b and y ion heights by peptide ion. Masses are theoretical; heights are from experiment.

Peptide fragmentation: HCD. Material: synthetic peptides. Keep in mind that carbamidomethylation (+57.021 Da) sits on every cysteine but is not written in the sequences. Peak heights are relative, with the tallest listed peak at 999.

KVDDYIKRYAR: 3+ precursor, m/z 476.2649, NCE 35
175.119[298] (y1)
228.171[28] (b2)
246.156[27] (y2)
347.211[15] (y5(2+))
403.753[14] (y6(2+))
409.219[60] (y3)
485.285[504] (y7(2+))
542.799[431] (y8(2+))
591.319[20] (b9(2+))
600.312[809] (y9(2+))
649.846[999] (y10(2+))

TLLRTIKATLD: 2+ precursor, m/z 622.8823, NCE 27
134.045[55] (y1)
215.139[709] (b2)
247.129[432] (y2)
328.223[75] (b3)
348.177[223] (y3)
413.779[61] (b7(2+))
419.214[148] (y4)
449.298[298] (b8(2+))
484.324[114] (b4)
499.821[792] (b9(2+))
515.816[86] (y9(2+))
556.364[999] (b10(2+))
572.358[35] (y10(2+))
585.372[77] (b5)
698.456[751] (b6)
761.440[48] (y7)
826.551[667] (b7)
897.588[823] (b8)
917.541[43] (y8)
998.636[208] (b9)
1030.625[51] (y9)

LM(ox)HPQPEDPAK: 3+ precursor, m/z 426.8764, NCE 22
147.113[116] (y1)
158.105[4] (y3(2+))
199.596[9] (b3(2+))
215.618[5] (y4(2+))
218.150[34] (y2)
248.123[4] (b4(2+))
261.127[30] (b2)
312.152[592] (b5(2+))
315.203[929] (y3)
328.666[432] (y6(2+))
360.679[21] (b6(2+))
398.186[506] (b3)
425.200[84] (b7(2+))
430.230[116] (y4)
441.222[676] (y8(2+))
482.713[546] (b8(2+))
495.238[12] (b4)
509.751[109] (y9(2+))
531.240[37] (b9(2+))
566.758[39] (b10(2+))
583.269[431] (y10(2+))
623.297[349] (b5)
656.325[999] (y6)
784.384[6] (y7)
849.392[8] (b7)
881.436[40] (y8)
964.419[26] (b8)

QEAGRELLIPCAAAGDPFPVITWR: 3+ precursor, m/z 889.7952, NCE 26
175.119[23] (y1)
386.229[68] (y6(2+))
449.243[77] (b8(2+))
462.246[86] (y3)
505.785[21] (b9(2+))
508.290[80] (y8(2+))
575.330[67] (y4)
669.845[70] (b12(2+))
705.364[65] (b13(2+))
740.882[27] (b14(2+))
771.451[212] (y6)
784.395[23] (b7)
829.411[388] (y15(2+))
897.479[184] (b8)
918.520[46] (y7)
1010.563[999] (b9)
1015.572[700] (y8)
1130.599[107] (y9)
1187.621[325] (y10)
1258.658[156] (y11)
1267.646[22] (b11)
1329.695[95] (y12)
1400.732[27] (y13)
1652.806[64] (b16)
1657.816[67] (y15)

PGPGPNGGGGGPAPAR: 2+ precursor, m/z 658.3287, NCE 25
155.081[28] (b2)
175.119[30] (y1)
246.156[15] (y2)
309.156[73] (b4)
343.209[47] (y3)
504.254[36] (y12(2+))
520.251[19] (b6)
532.765[27] (y13(2+))
577.273[10] (b7)
581.292[999] (y14(2+))
609.802[270] (y15(2+))
625.342[10] (y7)
682.363[22] (y8)
739.385[22] (y9)
796.406[56] (y10)
910.449[11] (y11)
973.449[30] (b13)
1007.502[65] (y12)
1064.523[31] (y13)
1161.576[10] (y14)
1218.597[10] (y15)

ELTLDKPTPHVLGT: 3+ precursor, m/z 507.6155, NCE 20
120.066[264] (y1)
177.087[158] (y2)
243.134[191] (b2)
290.171[33] (y3)
312.179[11] (y6(2+))
344.182[25] (b3)
389.239[13] (y4)
399.224[6] (b7(2+))
411.229[46] (y8(2+))
449.748[3] (b8(2+))
457.266[6] (b4)
475.277[158] (y9(2+))
526.298[8] (y5)
532.790[497] (y10(2+))
566.803[37] (b10(2+))
589.332[430] (y11(2+))
616.338[48] (b11(2+))
623.351[131] (y6)
639.856[999] (y12(2+))
672.880[39] (b12(2+))
696.398[27] (y13(2+))
701.390[97] (b13(2+))
724.399[10] (y7)
821.452[53] (y8)
949.547[4] (y9)
1064.573[9] (y10)

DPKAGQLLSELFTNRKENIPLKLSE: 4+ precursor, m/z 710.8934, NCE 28
148.060[164] (y1)
213.087[15] (b2)
235.092[34] (y2)
341.182[19] (b3)
343.708[21] (y6(2+))
355.695[19] (b7(2+))
412.219[18] (b4)
455.753[11] (b9(2+))
520.275[12] (b10(2+))
563.649[10] (y14(3+))
597.299[31] (b6)
601.344[33] (y15(3+))
643.346[19] (b17(3+))
644.358[24] (y16(3+))
673.369[45] (y17(3+))
686.408[80] (y6)
700.875[8] (b13(2+))
710.383[999] (b7)
719.055[15] (b19(3+))
720.912[13] (y12(2+))
771.436[44] (y13(2+))
810.451[17] (y21(3+))
823.467[11] (b8)
834.130[45] (y22(3+))
844.970[79] (y14(2+))
869.494[14] (b23(3+))
901.512[31] (y15(2+))
910.499[13] (b9)
966.033[15] (y16(2+))
1009.549[53] (y17(2+))
1066.092[17] (y18(2+))

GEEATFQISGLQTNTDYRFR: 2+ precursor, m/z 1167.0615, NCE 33
175.119[184] (y1)
187.071[81] (b2)
316.114[91] (b3)
322.187[67] (y2)
387.151[22] (b4)
478.288[23] (y3)
488.199[71] (b5)
635.267[55] (b6)
641.352[999] (y4)
657.333[16] (y10(2+))
685.844[60] (y11(2+))
729.360[88] (y12(2+))
756.379[21] (y5)
763.326[117] (b7)
785.902[76] (y13(2+))
849.932[70] (y14(2+))
857.426[16] (y6)
876.410[87] (b8)
923.466[98] (y15(2+))
963.442[19] (b9)
973.990[107] (y16(2+))
1009.508[374] (y17(2+))
1020.463[17] (b10)
1072.517[53] (y8)
1074.029[284] (y18(2+))
1133.547[20] (b11)
1370.681[26] (y11)
1457.713[65] (y12)

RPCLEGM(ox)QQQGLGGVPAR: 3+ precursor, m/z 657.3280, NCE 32
175.119[256] (y1)
246.156[32] (y2)
254.161[161] (b2)
343.209[370] (y3)
357.174[67] (b6(2+))
414.192[44] (b3)
430.691[130] (b7(2+))
442.277[58] (y4)
494.721[190] (b8(2+))
499.299[236] (y5)
527.276[120] (b4)
556.320[999] (y6)
558.750[188] (b9(2+))
622.779[99] (b10(2+))
629.322[29] (y12(2+))
651.290[306] (b11(2+))
656.318[303] (b5)
657.833[657] (y13(2+))
669.404[223] (y7)
707.832[47] (b12(2+))
713.340[268] (b6)
722.354[45] (y14(2+))
726.426[894] (y8)
814.388[44] (b15(2+))
854.484[363] (y9)
860.375[397] (b7)
982.543[79] (y10)
988.434[189] (b8)
1116.492[130] (b9)
1301.573[49] (b11)

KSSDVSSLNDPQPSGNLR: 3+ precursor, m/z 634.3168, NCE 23
175.119[15] (y1)
216.134[7] (b2)
303.166[9] (b3)
322.180[390] (y6(2+))
418.193[20] (b4)
434.735[415] (y8(2+))
459.267[27] (y4)
459.730[8] (b9(2+))
492.249[57] (y9(2+))
517.243[181] (b10(2+))
546.299[45] (y5)
549.270[22] (y10(2+))
565.770[86] (b11(2+))
604.294[56] (b6)
605.812[11] (y11(2+))
629.799[249] (b12(2+))
643.352[999] (y6)
750.352[12] (b15(2+))
771.411[50] (y7)
804.410[69] (b8)
868.464[103] (y8)
918.453[51] (b9)
1033.480[285] (b10)
1258.591[80] (b12)

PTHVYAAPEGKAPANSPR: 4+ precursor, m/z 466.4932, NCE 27
175.119[28] (y1)
199.108[44] (b2)
272.172[21] (y2)
299.653[90] (b5(2+))
321.172[130] (y6(2+))
335.171[244] (b6(2+))
336.167[77] (b3)
356.690[106] (y7(2+))
359.204[19] (y3)
370.690[97] (b7(2+))
375.200[956] (y11(3+))
398.879[60] (y12(3+))
435.235[102] (b4)
449.249[136] (y9(2+))
473.247[40] (y4)
513.770[132] (y10(2+))
544.284[70] (y5)
562.296[999] (y11(2+))
597.815[81] (y12(2+))
633.333[65] (y13(2+))
641.337[231] (y6)
669.336[248] (b6)
712.374[158] (y7)
740.373[171] (b7)
897.490[45] (y9)

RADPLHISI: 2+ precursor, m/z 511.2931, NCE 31
110.071[430] (immonium H)
132.102[33] (y1)
219.134[89] (y2)
343.172[324] (b3)
345.688[999] (b6(2+))
402.230[159] (b7(2+))
440.225[32] (b4)
445.746[180] (b8(2+))
469.277[29] (y4)
553.309[726] (b5)
679.414[24] (y6)
690.368[382] (b6)
803.452[19] (b7)

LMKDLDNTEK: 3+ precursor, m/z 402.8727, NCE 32
147.113[731] (y1)
189.105[14] (y3(2+))
245.132[76] (b2)
276.155[184] (y2)
377.203[311] (y3)
481.743[401] (y8(2+))
488.254[124] (b4)
491.246[380] (y4)
547.263[155] (y9(2+))
601.338[29] (b5)
606.273[322] (y5)
716.365[36] (b6)
719.357[307] (y6)
834.384[999] (y7)
962.479[168] (y8)

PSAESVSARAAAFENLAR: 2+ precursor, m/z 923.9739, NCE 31
175.119[619] (y1)
185.092[86] (b2)
246.156[88] (y2)
256.129[133] (b3)
359.240[63] (y3)
385.172[240] (b4)
472.204[140] (b5)
473.283[530] (y4)
549.781[28] (b12(2+))
559.807[40] (y10(2+))
571.272[60] (b6)
595.325[96] (y11(2+))
602.326[56] (y5)
623.315[35] (b13(2+))
638.841[74] (y12(2+))
687.836[109] (b14(2+))
731.892[999] (y14(2+))
744.857[251] (b15(2+))
749.394[93] (y6)
796.413[31] (y15(2+))
801.400[127] (b16(2+))
820.431[130] (y7)
831.932[96] (y16(2+))
836.918[69] (b17(2+))
875.448[108] (y17(2+))
885.442[217] (b9)
891.468[216] (y8)
956.480[40] (b10)
962.505[320] (y9)
1027.517[59] (b11)
1098.554[70] (b12)
1245.622[72] (b13)
1374.665[277] (b14)
1488.708[67] (b15)
1601.792[48] (b16)
1672.829[180] (b17)